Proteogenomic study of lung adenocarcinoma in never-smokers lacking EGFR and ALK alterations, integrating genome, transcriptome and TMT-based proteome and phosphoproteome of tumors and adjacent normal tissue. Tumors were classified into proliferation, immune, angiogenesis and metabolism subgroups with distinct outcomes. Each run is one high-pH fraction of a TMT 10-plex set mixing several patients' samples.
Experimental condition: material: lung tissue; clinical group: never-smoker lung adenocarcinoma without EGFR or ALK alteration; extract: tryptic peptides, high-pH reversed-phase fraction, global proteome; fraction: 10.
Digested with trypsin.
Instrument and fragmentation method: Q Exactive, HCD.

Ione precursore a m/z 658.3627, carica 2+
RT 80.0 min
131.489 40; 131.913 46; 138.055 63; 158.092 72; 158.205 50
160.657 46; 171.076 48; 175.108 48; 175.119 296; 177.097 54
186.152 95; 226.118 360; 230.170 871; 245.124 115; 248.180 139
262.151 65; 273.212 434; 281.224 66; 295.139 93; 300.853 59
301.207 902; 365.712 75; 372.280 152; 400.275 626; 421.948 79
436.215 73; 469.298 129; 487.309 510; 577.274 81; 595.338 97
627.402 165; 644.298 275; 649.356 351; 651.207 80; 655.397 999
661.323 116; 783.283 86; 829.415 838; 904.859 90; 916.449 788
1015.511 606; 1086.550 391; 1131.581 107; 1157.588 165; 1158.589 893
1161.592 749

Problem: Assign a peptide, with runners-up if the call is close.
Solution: [TMT6plex]-AVSPAPQSSSR (confidence 99%)

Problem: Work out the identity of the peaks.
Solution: 158.092 y1-17, 175.119 y1, 226.118 internal PQ, 230.170 tag ion, 245.124 y2-17, 262.151 y2, 273.212 a1, 301.207 b1, 372.280 a2, 400.275 b2, 436.215 y4, 469.298 b3-18, 487.309 b3, 627.402 a5, 644.298 y6-17, 649.356 precursor-18^2, 655.397 b5, 661.323 y6, 829.415 y8, 916.449 y9, 1015.511 y10

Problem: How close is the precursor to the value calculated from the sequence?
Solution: The theoretical value, m/z 658.3620, yields a relative error of +1.0 ppm.

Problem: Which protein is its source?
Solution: Ubiquitin carboxyl-terminal hydrolase 36 (USP36, Q9P275), residues 740 to 750.

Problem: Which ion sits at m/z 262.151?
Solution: m/z 262.151 = y2; the last 2 residues (SR), charge 1+.